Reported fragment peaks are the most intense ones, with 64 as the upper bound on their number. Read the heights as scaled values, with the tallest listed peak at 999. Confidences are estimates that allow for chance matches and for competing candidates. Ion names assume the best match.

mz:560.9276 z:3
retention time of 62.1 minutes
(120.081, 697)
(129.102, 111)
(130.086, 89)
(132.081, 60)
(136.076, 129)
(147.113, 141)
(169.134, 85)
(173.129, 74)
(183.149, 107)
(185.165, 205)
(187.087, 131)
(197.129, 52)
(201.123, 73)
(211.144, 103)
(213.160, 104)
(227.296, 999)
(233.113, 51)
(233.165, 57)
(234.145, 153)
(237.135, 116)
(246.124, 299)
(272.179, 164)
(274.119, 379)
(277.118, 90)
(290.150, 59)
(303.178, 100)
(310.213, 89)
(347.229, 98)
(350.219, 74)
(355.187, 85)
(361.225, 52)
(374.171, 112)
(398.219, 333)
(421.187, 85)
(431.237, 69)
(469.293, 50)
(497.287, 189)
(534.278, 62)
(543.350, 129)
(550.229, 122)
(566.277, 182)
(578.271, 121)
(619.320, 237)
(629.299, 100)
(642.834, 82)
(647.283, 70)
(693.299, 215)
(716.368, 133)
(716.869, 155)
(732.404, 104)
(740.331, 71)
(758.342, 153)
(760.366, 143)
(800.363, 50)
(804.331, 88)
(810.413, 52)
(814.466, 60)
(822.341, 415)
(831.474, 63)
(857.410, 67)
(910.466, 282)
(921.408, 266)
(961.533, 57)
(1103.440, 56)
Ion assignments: 303.178 = y2 +RQ | 431.237 = y3 +Q | 578.271 = y4 +M[+15.9949] | 693.299 = y5 +D | 822.341 = y6 +E | 921.408 = y7 +V | 566.277 = y9++ +PL | 274.119 = b2 +SW | 421.187 = b3 +F | 550.229 = b4 +E | 647.283 = b5 +P | 760.366 = b6 +L | 629.299 = y5-CH4SO | 758.342 = y6-CH4SO | 804.331 = y6-H2O | 857.410 = y7-CH4SO | 534.278 = y9-CH4SO++ | 246.124 = a2 | 310.213 = int(PLV) | 374.171 = int(FEP) | 120.081 = imm(F)
Candidate: SWFEPLVEDM[+15.9949]QRQ
Chance of being right: 99%
PTMs: oxidation on M10
Formula: C74H109N19O24S
Calculated mass: 1679.7614 Da
Matched intensity: 41%
Bonds covered: 10 of 12
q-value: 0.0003
Source protein: Apolipoprotein E (APOE, P02649)
Protein positions: 281-293
Protein's organism: Homo sapiens
Neutral mass: 1679.761 Da
Specificity: one end was not made by the enzyme
Order taken from the database: S1-W2, R12-Q13

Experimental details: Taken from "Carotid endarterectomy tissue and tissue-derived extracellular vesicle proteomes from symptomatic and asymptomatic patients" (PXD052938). Sample from Homo sapiens. Digestion was done with trypsin. Acquired on Orbitrap Exploris 480 with HCD.